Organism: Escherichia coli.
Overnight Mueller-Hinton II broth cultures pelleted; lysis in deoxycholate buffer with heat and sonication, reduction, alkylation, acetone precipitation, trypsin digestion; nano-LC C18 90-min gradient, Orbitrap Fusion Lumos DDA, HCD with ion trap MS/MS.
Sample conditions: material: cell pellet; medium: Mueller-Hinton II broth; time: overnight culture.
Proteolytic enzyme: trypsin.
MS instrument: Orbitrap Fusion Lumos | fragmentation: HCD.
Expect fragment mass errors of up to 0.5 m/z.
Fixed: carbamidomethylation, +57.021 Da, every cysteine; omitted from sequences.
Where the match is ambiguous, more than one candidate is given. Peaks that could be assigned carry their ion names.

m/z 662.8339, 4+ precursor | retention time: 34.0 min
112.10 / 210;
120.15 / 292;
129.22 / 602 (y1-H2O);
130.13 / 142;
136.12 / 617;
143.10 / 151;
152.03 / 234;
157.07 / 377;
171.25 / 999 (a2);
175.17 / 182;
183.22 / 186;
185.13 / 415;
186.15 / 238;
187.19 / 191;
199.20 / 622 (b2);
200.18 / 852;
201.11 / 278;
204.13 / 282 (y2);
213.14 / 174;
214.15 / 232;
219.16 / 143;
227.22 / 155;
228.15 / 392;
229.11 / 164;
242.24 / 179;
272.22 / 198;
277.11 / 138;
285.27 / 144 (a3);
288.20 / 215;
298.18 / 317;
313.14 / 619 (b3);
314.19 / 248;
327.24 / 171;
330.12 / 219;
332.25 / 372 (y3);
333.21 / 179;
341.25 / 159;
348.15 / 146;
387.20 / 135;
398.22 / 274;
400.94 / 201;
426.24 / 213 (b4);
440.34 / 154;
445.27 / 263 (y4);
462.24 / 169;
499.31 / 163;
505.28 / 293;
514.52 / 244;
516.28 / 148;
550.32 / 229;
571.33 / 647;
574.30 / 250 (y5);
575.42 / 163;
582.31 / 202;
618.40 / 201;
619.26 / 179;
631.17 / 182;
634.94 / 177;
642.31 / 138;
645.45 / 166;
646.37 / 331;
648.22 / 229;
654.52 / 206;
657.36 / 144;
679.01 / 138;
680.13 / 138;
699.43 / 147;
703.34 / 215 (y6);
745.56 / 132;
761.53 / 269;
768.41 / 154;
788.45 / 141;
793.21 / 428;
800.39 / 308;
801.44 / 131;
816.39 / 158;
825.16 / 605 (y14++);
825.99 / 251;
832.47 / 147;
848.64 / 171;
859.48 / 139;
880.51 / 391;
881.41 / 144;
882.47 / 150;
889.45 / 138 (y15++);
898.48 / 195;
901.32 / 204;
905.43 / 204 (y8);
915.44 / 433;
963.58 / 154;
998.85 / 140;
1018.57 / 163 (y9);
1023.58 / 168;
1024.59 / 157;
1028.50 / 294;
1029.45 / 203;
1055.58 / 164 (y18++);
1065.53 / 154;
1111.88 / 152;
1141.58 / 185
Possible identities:
1. VVNIINAM[Oxidation]EPEM[Oxidation]EKLSDEELKGK [confident, 99%]
Monoisotopic mass: 2647.3085 Da
Precursor mass error: -0.7 ppm
Explained intensity: 24%
Bond coverage: 13 of 22
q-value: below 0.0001
From protein: Protein translocase subunit SecA (secA, Q8X996)
Protein positions: 24-46
Residues the ladder does not order: N6-M8, P10-K14, S16-D17, G22-K23